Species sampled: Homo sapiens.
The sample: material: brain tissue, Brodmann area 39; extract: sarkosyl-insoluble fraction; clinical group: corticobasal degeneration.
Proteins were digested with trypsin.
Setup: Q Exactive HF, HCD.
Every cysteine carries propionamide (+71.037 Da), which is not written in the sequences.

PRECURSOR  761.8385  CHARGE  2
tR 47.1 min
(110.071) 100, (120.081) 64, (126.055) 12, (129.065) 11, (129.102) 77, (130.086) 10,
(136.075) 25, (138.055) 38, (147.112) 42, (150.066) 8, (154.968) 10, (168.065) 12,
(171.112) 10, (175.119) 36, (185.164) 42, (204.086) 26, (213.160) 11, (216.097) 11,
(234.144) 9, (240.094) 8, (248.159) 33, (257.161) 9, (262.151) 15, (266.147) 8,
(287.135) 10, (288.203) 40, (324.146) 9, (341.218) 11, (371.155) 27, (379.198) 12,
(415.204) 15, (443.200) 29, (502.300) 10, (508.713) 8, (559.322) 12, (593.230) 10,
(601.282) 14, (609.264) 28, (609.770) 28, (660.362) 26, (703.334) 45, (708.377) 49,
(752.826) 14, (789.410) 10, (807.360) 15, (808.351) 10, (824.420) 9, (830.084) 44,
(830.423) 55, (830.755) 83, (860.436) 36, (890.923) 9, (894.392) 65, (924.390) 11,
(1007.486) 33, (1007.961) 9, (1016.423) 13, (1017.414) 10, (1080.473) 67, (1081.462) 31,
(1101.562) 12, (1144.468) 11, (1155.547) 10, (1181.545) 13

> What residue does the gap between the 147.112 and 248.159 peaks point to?
The separation is 101.047, consistent with threonine (T) at residue mass 101.048.

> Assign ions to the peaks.
147.112 is y(1) +K | 248.159 is y(2) +T | 379.198 is y(3) +M | 807.360 is y(7) | 894.392 is y(8) +S | 1080.473 is y(9) +W | 609.264 is y(10)++ +H | 443.200 is b(4) | 1016.423 is b(9) | 508.713 is b(9)++ | 1144.468 is b(10) +Q | 129.102 is y(1)-H2O | 130.086 is y(1)-NH3 | 415.204 is a(4) | 752.826 is precursor-H2O++ | 110.071 is immonium H | 120.081 is immonium F | 609.770 is y(10)++ iso1

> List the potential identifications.
1. GTFHWSGNEQMTK: 99%